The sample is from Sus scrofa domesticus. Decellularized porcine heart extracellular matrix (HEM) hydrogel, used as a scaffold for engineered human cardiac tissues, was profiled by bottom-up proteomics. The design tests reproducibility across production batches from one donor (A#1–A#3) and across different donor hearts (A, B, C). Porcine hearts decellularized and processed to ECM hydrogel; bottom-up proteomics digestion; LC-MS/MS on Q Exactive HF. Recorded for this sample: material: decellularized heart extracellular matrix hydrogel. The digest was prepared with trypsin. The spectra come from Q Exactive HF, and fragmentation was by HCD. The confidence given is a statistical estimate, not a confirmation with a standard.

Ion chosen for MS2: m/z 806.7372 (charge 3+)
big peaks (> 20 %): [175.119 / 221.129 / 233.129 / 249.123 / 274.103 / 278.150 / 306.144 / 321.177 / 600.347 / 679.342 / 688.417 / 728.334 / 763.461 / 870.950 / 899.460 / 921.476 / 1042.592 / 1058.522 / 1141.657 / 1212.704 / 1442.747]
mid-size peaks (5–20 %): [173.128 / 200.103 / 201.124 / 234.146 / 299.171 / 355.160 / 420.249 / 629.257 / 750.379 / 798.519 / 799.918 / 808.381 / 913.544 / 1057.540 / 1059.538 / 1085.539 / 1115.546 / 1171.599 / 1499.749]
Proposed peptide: TFGDTVAQVGDVLH(+57.02)LEC(+57.02)VVSSK (tentative) or TFGDTVAQVGD(+57.02)VLHLEC(+57.02)VVSSK (speculative)
Observed mass: 2417.190 Da
Assignments (best match): 234.146: y2, 321.177: y3, 420.249: y4, 679.342: y6, 808.381: y7, 921.476: y8, 1115.546: y9, 1442.747: y12, 1499.749: y13, 750.379: y13++, 799.918: y14++, 899.460: y16++, 1085.539: y20++, 249.123: b2, 306.144: b3, 221.129: a2, 278.150: a3, 173.128: internal TV-CO, 200.103: internal AQ, 201.124: internal TV, 274.103: internal GDT, 299.171: internal VAQ